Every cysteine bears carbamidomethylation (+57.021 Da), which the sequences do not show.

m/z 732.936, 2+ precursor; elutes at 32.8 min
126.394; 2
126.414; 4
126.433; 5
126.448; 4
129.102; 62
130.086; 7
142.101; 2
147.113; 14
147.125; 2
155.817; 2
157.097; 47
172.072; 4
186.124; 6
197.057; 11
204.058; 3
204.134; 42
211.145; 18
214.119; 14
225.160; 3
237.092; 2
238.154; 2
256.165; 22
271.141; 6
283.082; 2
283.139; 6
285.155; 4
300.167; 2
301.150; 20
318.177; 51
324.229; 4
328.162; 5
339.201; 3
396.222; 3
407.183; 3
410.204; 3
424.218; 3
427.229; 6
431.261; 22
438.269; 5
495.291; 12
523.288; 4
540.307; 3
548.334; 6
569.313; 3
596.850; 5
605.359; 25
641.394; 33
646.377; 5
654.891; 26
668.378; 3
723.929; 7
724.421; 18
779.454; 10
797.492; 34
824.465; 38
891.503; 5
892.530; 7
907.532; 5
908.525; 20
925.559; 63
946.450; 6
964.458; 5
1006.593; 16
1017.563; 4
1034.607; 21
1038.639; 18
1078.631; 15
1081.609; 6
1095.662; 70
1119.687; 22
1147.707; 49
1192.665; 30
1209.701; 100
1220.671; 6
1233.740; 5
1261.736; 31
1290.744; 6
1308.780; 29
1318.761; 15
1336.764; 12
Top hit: GVVNGIQRPLLNGK
Confidence in the match: near certain, 99%
Other candidates: none
Modified residues: none
Chemical formula: C64H113N21O18
Share of listed intensity explained: 85%
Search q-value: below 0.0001
Source protein: Glycoside hydrolase family 2 protein (SMACR_00262, A0A8S9A1G0)
Residues: 378-391
Precursor neutral mass: 1463.857 Da
Order not shown by the fragments: G1-V2, P9-L10
What each peak is:
- 129.102: a2
- 130.086: y1-NH3
- 147.113: y1
- 157.097: b2
- 172.072: internal NG
- 186.124: y2-H2O
- 204.134: y2
- 211.145: internal PL
- 214.119: internal VN
- 238.154: b3-H2O
- 256.165: b3
- 271.141: internal VNG
- 285.155: internal NGI
- 300.167: y3-H2O
- 301.150: y3-NH3
- 318.177: y3
- 324.229: internal PLL
- 410.204: b5-NH3
- 427.229: b5
- 431.261: y4
- 438.269: internal PLLN
- 495.291: internal PLLNG
- 523.288: b6-NH3
- 540.307: b6
- 548.334: y10++
- 596.850: y11-NH3++
- 605.359: y11++
- 641.394: y6
- 646.377: y12-NH3++
- 654.891: y12++
- 668.378: b7
- 723.929: p-H2O++
- 724.421: p-NH3++
- 797.492: y7
- 824.465: b8
- 908.525: y8-NH3
- 925.559: y8
- 1034.607: b10
- 1038.639: y9
- 1078.631: y10-NH3
- 1095.662: y10
- 1147.707: b11
- 1192.665: y11-NH3
- 1209.701: y11
- 1233.740: a12
- 1261.736: b12
- 1308.780: y12
- 1318.761: b13

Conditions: The sample is from Sordaria macrospora. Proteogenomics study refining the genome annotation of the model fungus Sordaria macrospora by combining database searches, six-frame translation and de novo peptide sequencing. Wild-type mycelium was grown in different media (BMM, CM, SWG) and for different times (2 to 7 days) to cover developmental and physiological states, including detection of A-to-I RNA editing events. The sample: strain: R19027 (wild type); genotype: wild type; genome: PRJNA391581; material: mycelium; time: 7 days; medium: BMM liquid medium; method: trypsin digestion, pH 8. The peptides come from proteins digested with trypsin.